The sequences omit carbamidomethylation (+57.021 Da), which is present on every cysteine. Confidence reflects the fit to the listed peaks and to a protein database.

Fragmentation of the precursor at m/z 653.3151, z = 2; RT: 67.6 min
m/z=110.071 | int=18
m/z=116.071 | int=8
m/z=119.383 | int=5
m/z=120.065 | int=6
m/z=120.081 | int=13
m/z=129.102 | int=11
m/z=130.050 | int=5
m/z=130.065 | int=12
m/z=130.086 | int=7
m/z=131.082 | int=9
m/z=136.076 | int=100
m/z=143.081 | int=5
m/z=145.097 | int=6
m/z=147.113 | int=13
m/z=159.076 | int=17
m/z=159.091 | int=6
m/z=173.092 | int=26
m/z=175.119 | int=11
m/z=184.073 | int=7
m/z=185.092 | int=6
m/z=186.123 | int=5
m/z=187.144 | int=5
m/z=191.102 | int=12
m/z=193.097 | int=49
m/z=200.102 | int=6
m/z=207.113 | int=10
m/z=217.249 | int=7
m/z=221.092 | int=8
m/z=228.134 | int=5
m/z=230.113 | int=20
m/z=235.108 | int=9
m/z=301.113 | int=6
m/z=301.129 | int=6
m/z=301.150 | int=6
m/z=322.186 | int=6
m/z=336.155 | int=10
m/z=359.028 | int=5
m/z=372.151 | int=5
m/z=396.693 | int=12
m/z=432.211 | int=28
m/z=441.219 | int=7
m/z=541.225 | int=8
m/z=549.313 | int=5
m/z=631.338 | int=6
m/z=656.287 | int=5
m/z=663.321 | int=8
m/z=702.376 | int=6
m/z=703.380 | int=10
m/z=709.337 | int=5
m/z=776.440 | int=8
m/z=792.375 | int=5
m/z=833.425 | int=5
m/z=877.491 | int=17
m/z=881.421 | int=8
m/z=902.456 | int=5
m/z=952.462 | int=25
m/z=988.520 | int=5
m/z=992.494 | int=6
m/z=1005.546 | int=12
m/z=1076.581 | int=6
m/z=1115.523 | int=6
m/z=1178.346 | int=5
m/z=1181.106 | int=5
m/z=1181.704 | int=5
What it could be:
#1 HGLTNWTAAYAT	leaning, 75%
Peak identities:
120.065  y1
191.102  y2
709.337  b6
881.421  b8
441.219  b8²⁺
952.462  b9
1115.523  b10
173.092  y2-H2O
336.155  y3-H2O
792.375  b7-H2O
396.693  b7-H2O²⁺
432.211  b8-H2O²⁺
110.071  immonium H
136.076  immonium Y
159.091  immonium W

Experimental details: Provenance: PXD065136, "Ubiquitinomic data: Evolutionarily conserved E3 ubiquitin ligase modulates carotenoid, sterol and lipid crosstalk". Sample: Phaffia rhodozyma. Recorded for this sample: strain: CBS 6938; material: cells; time: 12 h culture; extract: K-ε-GG ubiquitin remnant peptide enrichment. For digestion, trypsin was used. Acquisition details: instrument Q Exactive HF-X, fragmentation HCD.